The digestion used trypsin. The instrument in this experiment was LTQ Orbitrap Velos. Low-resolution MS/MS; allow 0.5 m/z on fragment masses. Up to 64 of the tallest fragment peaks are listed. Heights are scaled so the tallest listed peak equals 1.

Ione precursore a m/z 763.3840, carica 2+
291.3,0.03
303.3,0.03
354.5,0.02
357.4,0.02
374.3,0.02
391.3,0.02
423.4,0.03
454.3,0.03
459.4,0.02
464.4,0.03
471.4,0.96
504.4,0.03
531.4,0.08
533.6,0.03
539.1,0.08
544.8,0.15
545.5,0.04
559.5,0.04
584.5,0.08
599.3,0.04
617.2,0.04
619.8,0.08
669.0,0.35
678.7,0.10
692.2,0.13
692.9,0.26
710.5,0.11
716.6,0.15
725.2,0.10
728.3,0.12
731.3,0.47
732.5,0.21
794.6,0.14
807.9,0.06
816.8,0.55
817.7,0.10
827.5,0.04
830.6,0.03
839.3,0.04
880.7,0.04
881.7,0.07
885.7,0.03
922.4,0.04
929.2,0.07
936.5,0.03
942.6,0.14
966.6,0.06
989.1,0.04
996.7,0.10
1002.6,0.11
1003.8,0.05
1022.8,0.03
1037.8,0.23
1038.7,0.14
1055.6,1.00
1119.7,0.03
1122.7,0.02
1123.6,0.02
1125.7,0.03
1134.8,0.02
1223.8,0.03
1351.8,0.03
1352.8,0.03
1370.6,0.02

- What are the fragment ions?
  y2 at 303.3, y3 at 459.4, y5 at 732.5, y8 at 1037.8, b7 at 794.6, b10 at 1223.8, b11 at 1351.8, b4-H2O at 471.4, y8 13C at 1038.7, b11 13C at 1352.8

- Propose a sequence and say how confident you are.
  DLEMFASIC(+57.02)RKR
Est. probability: 98%
Runners-up: none in contention

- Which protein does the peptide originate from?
  Isoform 3 of Centromere protein S (CENPS, Q8N2Z9-3), residues 64 to 75.